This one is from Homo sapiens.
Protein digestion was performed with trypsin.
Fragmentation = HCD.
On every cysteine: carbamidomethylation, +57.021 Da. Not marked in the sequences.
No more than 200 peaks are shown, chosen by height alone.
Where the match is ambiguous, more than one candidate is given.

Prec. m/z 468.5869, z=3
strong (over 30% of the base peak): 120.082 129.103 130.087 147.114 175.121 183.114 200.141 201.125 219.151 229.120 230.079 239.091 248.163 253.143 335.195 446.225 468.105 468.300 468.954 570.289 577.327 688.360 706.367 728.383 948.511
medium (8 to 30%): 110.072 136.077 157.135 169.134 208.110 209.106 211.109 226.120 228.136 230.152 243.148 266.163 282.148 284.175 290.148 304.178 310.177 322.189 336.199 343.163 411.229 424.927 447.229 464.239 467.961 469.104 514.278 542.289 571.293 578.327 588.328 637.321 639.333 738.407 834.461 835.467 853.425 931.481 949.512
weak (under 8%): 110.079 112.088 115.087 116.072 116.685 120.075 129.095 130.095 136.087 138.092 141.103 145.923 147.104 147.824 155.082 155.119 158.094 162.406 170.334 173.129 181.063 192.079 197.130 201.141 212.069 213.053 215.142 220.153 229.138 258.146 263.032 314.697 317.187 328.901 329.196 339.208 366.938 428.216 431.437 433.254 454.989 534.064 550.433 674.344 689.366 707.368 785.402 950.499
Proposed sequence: LDNLNKEIESTK
Conf.: 0.99
Chemical formula: C59H102N16O23
Calculated monoisotopic mass: 1402.7304 Da
Precursor mass error: +6.0 ppm
Bonds covered: 10 of 11
Observed mass: 1402.739 Da
Assigned peaks:
m/z 116.072: y2-NH3 2+
m/z 129.103: y1-H2O
m/z 130.087: y1-NH3
m/z 147.114: y1
m/z 201.125: a2
m/z 211.109: b2-H2O
m/z 229.120: b2
m/z 230.152: y2-H2O
m/z 248.163: y2
m/z 317.187: y3-H2O
m/z 335.195: y3
m/z 336.199: y3 isotope
m/z 343.163: b3
m/z 446.225: y4-H2O
m/z 447.229: y4-H2O isotope
m/z 464.239: y4
m/z 570.289: b5
m/z 571.293: b5 isotope
m/z 577.327: y5
m/z 578.327: y5 isotope
m/z 588.328: y10 2+
m/z 637.321: y11-NH3 2+
m/z 688.360: y6-H2O
m/z 689.366: y6-H2O isotope
m/z 706.367: y6
m/z 707.368: y6 isotope
m/z 834.461: y7
m/z 931.481: y8-NH3
m/z 948.511: y8
m/z 949.512: y8 isotope